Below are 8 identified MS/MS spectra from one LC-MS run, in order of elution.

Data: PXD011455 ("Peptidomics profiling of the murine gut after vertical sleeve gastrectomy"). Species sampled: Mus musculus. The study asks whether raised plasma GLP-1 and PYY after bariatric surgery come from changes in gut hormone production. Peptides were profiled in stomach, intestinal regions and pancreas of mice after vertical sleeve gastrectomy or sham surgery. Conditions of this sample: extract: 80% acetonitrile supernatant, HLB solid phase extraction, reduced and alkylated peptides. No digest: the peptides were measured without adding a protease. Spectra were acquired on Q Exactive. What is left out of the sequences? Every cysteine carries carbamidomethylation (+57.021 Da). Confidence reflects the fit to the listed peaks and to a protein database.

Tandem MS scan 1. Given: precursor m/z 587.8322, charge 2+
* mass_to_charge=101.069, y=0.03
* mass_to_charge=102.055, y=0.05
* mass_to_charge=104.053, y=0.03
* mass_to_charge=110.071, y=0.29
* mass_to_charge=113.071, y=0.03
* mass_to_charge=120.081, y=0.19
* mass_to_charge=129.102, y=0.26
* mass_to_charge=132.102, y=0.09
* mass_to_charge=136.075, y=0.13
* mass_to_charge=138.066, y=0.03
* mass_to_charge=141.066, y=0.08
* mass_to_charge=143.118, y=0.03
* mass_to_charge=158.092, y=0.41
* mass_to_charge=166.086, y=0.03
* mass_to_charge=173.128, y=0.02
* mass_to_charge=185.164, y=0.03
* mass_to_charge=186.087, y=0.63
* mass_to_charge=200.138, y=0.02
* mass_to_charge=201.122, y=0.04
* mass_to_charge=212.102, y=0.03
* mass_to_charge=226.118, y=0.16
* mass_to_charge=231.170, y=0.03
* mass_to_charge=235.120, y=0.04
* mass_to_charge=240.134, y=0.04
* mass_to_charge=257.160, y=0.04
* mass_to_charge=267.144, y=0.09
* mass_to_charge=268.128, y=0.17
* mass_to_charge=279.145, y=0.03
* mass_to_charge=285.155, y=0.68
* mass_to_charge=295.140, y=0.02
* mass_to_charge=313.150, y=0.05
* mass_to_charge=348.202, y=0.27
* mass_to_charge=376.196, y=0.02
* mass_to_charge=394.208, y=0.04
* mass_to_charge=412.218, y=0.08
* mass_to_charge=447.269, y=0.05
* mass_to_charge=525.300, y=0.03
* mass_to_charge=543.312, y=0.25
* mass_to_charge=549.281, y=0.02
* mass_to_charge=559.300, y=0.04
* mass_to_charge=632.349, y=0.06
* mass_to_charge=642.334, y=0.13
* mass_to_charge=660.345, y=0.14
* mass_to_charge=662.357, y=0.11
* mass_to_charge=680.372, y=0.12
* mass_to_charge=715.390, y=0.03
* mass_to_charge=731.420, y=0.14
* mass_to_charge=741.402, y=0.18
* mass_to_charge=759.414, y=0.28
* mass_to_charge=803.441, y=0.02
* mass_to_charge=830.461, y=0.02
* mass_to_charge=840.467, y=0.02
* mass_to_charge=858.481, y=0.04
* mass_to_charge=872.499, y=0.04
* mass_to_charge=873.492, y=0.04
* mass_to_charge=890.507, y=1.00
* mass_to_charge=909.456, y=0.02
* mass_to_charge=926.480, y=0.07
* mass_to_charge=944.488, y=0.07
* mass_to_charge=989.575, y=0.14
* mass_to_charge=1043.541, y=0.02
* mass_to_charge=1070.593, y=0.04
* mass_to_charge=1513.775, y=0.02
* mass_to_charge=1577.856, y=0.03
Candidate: NAVPLHPNTVL
Reliability: highly likely, 95%
Intensity explained: 69% | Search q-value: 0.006
Fragment ions:
ion	m/z
H immonium	110.071
y1	132.102
a2	158.092
int. TV-CO	173.128
b2	186.087
int. TV	201.122
int. PN	212.102
y2	231.170
int. HP	235.120
a3	257.160
b3-H2O	267.144
b3-NH3	268.128
b3	285.155
int. PNT-H2O	295.140
int. PNT	313.150
int. PLH	348.202
int. PNTV	412.218
int. VPLH	447.269
y5-H2O	525.300
y5	543.312
int. PLHPN	559.300
b6	632.349
int. PLHPNT	660.345
y6-H2O	662.357
y6	680.372
y8-H2O	872.499
y8	890.507
b9-H2O	926.480
b9	944.488
y9	989.575

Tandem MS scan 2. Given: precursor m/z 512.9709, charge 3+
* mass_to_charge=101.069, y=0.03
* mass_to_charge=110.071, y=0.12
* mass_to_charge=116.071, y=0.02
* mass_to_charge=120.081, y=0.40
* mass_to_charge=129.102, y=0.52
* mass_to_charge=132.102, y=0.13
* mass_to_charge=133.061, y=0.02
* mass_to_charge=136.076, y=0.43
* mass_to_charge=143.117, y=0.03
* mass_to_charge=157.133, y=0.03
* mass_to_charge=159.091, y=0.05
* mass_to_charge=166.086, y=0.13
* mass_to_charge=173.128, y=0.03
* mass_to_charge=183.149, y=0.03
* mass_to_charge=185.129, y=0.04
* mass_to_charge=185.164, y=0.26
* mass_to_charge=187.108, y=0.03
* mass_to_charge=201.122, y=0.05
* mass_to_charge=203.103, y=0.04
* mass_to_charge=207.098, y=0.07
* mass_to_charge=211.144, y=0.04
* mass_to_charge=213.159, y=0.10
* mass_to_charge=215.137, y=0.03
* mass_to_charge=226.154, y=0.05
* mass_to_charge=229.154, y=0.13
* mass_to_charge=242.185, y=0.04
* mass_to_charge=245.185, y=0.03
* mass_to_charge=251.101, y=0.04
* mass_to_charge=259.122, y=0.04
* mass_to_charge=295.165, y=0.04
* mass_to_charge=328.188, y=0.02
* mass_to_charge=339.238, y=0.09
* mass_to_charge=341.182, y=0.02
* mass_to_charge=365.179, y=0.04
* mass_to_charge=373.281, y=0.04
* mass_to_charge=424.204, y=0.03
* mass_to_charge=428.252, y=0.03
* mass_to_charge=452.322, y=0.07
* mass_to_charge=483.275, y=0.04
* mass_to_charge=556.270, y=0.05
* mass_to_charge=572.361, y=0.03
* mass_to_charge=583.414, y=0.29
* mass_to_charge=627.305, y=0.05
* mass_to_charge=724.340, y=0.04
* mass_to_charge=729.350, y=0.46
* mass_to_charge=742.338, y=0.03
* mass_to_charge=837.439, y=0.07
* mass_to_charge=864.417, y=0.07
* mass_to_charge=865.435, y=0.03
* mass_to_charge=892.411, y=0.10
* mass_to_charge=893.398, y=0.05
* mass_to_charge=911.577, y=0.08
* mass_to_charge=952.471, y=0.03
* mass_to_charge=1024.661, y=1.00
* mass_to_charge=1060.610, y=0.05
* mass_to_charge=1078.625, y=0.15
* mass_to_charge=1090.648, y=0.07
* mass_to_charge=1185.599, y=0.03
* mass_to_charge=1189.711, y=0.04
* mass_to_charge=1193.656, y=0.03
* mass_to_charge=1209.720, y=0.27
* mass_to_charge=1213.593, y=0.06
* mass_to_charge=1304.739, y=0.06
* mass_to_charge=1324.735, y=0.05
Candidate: IVDPKDAGSAPLKIL
Reliability: highly likely, 90%
Intensity explained: 19% | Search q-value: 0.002
Fragment ions:
ion	m/z
y1	132.102
a2	185.164
b2	213.159
y2	245.185
b3	328.188
y3	373.281
y5	583.414
b9-H2O	865.435
y12	1209.720
y13	1324.735

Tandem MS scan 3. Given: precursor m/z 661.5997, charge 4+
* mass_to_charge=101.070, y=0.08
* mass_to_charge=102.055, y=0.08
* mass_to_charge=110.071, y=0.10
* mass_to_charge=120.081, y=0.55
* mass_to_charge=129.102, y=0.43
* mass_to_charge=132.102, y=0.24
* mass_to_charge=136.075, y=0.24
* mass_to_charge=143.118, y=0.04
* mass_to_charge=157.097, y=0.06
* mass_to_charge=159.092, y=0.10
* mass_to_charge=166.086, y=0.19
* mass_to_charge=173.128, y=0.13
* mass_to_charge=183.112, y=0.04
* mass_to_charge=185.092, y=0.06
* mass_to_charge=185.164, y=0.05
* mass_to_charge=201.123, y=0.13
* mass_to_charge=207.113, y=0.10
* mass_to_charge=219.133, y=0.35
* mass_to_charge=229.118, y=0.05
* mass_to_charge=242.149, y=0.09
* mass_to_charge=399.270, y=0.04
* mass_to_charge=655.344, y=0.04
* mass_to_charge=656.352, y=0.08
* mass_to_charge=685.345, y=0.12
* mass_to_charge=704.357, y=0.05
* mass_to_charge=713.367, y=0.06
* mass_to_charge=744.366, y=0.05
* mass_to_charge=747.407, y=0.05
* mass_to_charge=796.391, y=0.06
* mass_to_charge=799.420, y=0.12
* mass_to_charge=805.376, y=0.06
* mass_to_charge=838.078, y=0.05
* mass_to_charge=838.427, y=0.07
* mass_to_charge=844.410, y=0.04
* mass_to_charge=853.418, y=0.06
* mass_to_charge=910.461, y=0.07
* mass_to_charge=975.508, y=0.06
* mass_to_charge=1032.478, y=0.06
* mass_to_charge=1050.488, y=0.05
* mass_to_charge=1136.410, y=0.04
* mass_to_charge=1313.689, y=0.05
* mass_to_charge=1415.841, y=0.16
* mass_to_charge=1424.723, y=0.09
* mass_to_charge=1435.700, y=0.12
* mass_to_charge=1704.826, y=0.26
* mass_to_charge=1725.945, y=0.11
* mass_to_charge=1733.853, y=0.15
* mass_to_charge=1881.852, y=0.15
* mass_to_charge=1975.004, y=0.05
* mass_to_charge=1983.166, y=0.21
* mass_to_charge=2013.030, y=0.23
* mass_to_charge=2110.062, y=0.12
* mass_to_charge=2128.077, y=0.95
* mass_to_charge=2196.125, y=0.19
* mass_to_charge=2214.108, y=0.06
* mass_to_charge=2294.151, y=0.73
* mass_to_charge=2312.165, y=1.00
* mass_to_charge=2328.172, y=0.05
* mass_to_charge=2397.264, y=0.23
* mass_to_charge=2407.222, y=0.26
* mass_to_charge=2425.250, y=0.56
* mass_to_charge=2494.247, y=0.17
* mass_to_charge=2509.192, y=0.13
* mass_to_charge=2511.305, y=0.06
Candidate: FRSLKDRGFELTFKTADDPSLSL
Reliability: highly likely, 90%
Intensity explained: 58% | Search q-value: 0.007
Fragment ions:
ion	m/z
E immonium	102.055
F immonium	120.081
y1	132.102
int. PS-CO	157.097
int. PS	185.092
y2-H2O	201.123
y2	219.133
b6	747.407
b13^2	799.420
b14	1725.945
b17	2013.030
b18-H2O	2110.062
b18	2128.077
b20-H2O	2294.151
b20	2312.165
a21	2397.264
b21-H2O	2407.222
b21	2425.250
b22-H2O	2494.247

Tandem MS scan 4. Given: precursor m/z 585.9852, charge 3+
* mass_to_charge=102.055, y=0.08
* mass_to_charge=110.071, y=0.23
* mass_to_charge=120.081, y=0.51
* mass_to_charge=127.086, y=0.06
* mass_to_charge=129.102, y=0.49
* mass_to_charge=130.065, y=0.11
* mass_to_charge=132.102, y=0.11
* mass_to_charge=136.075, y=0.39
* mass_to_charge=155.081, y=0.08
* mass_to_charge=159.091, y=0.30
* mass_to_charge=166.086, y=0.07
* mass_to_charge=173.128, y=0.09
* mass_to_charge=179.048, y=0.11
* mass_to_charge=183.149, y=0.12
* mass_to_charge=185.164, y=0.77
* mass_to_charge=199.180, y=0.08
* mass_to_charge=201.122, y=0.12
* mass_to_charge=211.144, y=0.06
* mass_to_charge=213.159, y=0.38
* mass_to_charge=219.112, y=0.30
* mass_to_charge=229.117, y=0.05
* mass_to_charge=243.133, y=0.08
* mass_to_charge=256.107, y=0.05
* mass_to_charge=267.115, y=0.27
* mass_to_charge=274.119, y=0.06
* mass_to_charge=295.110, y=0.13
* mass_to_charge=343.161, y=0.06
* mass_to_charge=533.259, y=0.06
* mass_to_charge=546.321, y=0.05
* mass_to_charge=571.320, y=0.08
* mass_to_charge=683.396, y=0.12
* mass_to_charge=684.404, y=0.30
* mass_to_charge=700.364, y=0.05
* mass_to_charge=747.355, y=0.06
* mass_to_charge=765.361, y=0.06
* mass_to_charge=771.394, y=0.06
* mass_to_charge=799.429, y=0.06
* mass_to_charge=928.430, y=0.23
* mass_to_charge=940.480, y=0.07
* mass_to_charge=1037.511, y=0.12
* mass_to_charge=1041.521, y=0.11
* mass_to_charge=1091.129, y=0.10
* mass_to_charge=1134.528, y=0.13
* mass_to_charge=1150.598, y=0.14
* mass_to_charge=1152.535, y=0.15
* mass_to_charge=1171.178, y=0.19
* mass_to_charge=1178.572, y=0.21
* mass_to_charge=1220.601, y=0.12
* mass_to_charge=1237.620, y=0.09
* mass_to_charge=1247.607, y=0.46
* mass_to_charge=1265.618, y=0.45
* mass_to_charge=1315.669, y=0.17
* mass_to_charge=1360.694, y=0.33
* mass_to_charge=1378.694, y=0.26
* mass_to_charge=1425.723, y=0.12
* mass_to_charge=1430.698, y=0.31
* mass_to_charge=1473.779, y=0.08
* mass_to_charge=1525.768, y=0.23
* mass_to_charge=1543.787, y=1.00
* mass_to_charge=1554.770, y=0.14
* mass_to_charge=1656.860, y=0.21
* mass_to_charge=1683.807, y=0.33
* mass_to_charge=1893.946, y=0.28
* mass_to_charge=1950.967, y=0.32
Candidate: VLLDNLNVRDTHSLF
Reliability: highly likely, 90%
Intensity explained: 32% | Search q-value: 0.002
Fragment ions:
ion	m/z
H immonium	110.071
F immonium	120.081
y1	166.086
a2	185.164
b2	213.159
int. LDN	343.161
y11	1315.669
y12	1430.698
y13-H2O	1525.768
y13	1543.787
y14	1656.860

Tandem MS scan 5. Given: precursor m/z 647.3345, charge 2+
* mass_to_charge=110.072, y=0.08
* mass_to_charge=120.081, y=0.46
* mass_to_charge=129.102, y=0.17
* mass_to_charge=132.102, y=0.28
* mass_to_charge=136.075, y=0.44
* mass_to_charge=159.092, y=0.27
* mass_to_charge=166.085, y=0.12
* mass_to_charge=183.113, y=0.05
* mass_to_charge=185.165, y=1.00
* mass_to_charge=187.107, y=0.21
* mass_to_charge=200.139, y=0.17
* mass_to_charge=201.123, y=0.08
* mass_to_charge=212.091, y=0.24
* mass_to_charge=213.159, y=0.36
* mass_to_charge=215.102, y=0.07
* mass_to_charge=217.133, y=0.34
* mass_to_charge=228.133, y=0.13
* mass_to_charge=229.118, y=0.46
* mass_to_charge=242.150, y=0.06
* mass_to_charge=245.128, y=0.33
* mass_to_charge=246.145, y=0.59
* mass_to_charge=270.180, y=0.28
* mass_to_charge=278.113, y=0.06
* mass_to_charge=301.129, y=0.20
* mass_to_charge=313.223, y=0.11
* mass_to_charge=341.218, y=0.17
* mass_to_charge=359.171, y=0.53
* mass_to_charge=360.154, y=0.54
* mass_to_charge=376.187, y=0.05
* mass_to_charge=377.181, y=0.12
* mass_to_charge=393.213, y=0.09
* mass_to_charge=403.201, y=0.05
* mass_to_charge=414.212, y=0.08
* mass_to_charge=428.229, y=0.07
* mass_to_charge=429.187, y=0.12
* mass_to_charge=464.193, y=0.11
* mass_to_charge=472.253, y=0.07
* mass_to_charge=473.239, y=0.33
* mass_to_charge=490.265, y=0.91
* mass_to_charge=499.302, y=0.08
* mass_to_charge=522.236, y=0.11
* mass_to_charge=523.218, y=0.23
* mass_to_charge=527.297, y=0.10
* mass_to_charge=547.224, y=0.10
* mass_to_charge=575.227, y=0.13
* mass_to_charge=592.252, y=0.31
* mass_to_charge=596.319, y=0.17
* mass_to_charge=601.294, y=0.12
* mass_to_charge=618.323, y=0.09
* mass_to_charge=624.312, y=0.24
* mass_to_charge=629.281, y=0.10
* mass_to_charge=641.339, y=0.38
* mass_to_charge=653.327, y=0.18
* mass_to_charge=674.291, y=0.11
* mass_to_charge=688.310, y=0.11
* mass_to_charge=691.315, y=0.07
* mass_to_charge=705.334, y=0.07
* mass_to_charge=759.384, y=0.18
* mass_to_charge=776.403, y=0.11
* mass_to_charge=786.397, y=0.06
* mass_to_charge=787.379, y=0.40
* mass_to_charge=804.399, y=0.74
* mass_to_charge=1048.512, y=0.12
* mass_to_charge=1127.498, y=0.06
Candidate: VIGAWNYPFNL
Reliability: almost certain, 99%
Intensity explained: 72% | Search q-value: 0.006
Fragment ions:
ion	m/z
F immonium	120.081
y1	132.102
Y immonium	136.075
W immonium	159.092
a2	185.165
b2	213.159
int. PF-CO	217.133
y2-H2O	228.133
y2-NH3	229.118
int. IGA	242.150
int. PF	245.128
y2	246.145
b3	270.180
int. NY	278.113
int. WN	301.129
a4	313.223
b4	341.218
int. PFN	359.171
y3-NH3	376.187
y3	393.213
int. IGAW	428.229
int. GAWN	429.187
int. WNY	464.193
y4-H2O	472.253
y4-NH3	473.239
y4	490.265
a5	499.302
int. NYPF	522.236
b5	527.297
b6-NH3	624.312
b6	641.339
y5	653.327
a7	776.403
b7-H2O	786.397
b7-NH3	787.379
b7	804.399

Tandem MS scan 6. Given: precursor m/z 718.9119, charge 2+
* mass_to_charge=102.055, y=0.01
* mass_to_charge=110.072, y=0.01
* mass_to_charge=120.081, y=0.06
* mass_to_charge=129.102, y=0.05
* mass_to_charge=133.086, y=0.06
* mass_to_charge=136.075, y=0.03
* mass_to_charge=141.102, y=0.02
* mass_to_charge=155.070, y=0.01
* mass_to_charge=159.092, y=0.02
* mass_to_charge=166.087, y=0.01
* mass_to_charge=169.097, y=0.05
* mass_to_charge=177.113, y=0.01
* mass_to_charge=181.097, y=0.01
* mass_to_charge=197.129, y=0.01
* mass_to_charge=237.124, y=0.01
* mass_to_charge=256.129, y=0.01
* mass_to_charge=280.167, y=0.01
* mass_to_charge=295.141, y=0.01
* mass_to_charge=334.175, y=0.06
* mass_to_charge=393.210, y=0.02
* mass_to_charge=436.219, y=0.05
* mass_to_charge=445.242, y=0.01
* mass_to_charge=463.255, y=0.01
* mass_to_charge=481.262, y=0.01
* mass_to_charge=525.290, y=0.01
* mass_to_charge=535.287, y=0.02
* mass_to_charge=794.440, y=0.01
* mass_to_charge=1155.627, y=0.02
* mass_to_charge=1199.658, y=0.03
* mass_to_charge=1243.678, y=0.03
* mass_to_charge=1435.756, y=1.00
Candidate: LAGNPEVILPVPAF
Reliability: highly likely, 90%
Intensity explained: 13% | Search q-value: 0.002
Fragment ions:
ion	m/z
E immonium	102.055
F immonium	120.081
y1	166.087
y2	237.124
y3	334.175
b5-NH3	436.219
b8	794.440

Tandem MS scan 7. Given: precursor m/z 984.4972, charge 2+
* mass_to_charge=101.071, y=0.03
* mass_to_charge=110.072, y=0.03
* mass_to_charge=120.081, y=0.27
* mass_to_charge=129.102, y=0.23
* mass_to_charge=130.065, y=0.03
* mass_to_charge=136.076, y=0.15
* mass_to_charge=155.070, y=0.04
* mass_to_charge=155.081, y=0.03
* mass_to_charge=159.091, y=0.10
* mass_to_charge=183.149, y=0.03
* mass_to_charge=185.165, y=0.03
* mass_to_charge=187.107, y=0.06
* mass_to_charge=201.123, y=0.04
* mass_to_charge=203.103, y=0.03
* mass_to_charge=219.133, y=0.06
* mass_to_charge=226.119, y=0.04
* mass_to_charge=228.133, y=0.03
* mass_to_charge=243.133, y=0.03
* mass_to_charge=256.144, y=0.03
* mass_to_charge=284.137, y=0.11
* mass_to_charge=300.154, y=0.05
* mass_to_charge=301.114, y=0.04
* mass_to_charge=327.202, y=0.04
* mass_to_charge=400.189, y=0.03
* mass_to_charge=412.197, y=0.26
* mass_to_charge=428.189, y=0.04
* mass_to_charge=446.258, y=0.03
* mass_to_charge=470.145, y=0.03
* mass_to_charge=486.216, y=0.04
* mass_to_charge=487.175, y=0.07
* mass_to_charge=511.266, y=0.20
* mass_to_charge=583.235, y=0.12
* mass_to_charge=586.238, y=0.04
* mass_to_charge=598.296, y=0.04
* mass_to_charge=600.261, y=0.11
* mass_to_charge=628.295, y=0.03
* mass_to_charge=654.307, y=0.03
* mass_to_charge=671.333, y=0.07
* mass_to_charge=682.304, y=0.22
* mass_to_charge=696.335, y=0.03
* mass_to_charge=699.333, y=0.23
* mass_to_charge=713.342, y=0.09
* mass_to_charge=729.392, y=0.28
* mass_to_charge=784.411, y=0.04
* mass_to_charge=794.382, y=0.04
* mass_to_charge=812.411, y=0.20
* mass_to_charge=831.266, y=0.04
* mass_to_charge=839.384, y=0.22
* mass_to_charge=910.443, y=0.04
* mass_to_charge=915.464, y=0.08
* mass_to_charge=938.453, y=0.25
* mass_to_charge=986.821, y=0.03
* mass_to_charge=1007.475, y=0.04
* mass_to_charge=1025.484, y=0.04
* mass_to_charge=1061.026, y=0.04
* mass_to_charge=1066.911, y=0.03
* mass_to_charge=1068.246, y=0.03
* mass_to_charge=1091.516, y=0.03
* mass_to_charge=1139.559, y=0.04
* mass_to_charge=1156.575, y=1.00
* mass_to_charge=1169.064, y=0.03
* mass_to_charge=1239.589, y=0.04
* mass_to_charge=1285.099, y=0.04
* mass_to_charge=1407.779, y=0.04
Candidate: IVNGEDAIPGSWPWQVSL
Reliability: highly likely, 90%
Intensity explained: 59% | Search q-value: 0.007
Fragment ions:
ion	m/z
Q immonium	101.071
int. PG	155.081
W immonium	159.091
a2	185.165
int. VS	187.107
y2-H2O	201.123
y2	219.133
int. QV	228.133
int. WP-CO	256.144
int. WP	284.137
int. DAI	300.154
int. NGE	301.114
b3	327.202
int. PWQ	412.197
int. PGSW	428.189
y4	446.258
int. PWQV	511.266
int. PWQVS	598.296
b6	628.295
a7	671.333
b7-NH3	682.304
b7	699.333
y6	729.392
a8	784.411
b8	812.411
y7	915.464
y10-NH3	1139.559
y10	1156.575
b12	1239.589

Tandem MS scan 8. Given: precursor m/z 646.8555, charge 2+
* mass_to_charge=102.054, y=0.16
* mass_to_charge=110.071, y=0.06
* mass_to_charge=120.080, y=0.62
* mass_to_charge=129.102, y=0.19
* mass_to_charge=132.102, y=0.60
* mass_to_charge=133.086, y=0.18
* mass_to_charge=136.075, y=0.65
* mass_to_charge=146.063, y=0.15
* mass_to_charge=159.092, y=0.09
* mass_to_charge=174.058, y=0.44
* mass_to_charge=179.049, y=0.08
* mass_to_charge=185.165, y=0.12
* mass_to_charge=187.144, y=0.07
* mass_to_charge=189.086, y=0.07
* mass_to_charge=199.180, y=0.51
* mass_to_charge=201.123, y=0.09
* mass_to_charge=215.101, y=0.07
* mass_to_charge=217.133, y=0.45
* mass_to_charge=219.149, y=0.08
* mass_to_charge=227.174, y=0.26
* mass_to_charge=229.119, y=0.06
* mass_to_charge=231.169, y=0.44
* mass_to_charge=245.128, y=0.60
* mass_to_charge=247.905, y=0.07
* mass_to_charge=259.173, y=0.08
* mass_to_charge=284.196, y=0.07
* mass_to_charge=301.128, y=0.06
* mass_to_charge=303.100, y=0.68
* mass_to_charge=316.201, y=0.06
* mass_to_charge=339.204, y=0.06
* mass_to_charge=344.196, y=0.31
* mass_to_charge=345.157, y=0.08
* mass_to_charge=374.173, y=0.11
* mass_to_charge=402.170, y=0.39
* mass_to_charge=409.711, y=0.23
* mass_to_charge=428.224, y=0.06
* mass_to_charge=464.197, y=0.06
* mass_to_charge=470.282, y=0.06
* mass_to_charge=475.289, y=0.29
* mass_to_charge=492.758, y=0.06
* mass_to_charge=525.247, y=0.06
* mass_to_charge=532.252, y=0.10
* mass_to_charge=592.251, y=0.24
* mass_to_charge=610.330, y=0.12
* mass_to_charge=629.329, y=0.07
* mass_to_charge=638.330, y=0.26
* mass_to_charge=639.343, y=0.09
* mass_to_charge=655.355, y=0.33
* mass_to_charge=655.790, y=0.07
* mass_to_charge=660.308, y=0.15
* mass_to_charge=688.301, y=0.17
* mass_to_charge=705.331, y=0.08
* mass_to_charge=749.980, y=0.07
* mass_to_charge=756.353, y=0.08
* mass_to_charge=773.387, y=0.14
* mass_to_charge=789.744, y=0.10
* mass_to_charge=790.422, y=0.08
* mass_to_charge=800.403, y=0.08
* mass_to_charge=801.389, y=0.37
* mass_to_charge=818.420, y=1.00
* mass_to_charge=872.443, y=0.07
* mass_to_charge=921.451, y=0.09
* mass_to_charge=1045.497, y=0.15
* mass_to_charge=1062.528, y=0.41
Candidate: IIGAWNYPFVL
Reliability: highly likely, 95%
Intensity explained: 57% | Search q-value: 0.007
Fragment ions:
ion	m/z
F immonium	120.080
y1	132.102
Y immonium	136.075
W immonium	159.092
a2	199.180
int. PF-CO	217.133
b2	227.174
y2	231.169
int. PF	245.128
b3	284.196
int. WN	301.128
int. PFV	344.196
y4	475.289
b6	655.355
a7	790.422
b7-H2O	800.403
b7-NH3	801.389
b7	818.420
y7-NH3	921.451
b9-NH3	1045.497
b9	1062.528